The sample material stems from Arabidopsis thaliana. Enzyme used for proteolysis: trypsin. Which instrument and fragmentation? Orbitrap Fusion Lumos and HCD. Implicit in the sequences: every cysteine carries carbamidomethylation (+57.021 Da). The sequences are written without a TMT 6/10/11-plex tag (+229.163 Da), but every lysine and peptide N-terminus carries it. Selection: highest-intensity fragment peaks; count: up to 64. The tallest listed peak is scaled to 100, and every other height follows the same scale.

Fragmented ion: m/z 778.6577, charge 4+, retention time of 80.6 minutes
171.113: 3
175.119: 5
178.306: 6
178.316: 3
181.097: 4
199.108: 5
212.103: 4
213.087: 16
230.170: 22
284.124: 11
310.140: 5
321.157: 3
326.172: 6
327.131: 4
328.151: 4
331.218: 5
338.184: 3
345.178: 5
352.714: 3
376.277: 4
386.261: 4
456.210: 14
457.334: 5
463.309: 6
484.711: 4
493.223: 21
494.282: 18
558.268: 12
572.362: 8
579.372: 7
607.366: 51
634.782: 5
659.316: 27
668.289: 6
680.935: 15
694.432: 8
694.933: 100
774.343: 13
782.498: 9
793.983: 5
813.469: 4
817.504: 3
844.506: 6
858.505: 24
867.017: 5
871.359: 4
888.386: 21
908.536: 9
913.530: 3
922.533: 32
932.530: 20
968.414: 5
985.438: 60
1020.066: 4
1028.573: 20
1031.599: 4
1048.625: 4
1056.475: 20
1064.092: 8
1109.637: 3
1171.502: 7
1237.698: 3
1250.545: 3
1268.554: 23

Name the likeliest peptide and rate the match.
#1 TYLPLDVKPTEQPDAPNDTGYYR, near certain, 99%

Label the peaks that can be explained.
y1 = 175.119, y2 = 338.184, y4 = 558.268, y5 = 659.316, y6 = 774.343, y7 = 888.386, y8 = 985.438, y8++ = 493.223, y9 = 1056.475, y10 = 1171.502, y11 = 1268.554, y11++ = 634.782, b1 = 331.218, b2 = 494.282, b3 = 607.366, b5 = 817.504, b6 = 932.530, b7 = 1031.599, b8++ = 694.933, b10++ = 793.983, b11++ = 858.505, b12++ = 922.533, b14++ = 1028.573, b15++ = 1064.092, y2-NH3 = 321.157, y7-NH3 = 871.359, y8-NH3 = 968.414, y8-NH3++ = 484.711, y11-H2O = 1250.545, b12-H2O++ = 913.530, b14-NH3++ = 1020.066, a3 = 579.372, int. PT-CO = 171.113, int. PT-H2O = 181.097, int. PT = 199.108, int. PN = 212.103, int. PD = 213.087, int. PDA = 284.124, int. PTE-H2O = 310.140, int. PLD = 326.172, int. PND = 327.131, int. PTE = 328.151, int. PTEQ = 456.210, int. VK = 457.334, int. DVK = 572.362, int. PTEQPD = 668.289, int. PLDVK = 782.498, tag ion = 230.170

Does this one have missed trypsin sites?
No missed sites.

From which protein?
Dolichyl-diphosphooligosaccharide--protein glycosyltransferase subunit 1B (OST1B, Q9ZUA0), residues 90 to 112 (shared; other genes: 2).

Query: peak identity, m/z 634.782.
m/z 634.782 is identified as y11++, representing the last 11 residues (PDAPNDTGYYR), charge 2+.

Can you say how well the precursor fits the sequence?
Taking 778.6564 as the calculated m/z, the error equals +1.6 ppm.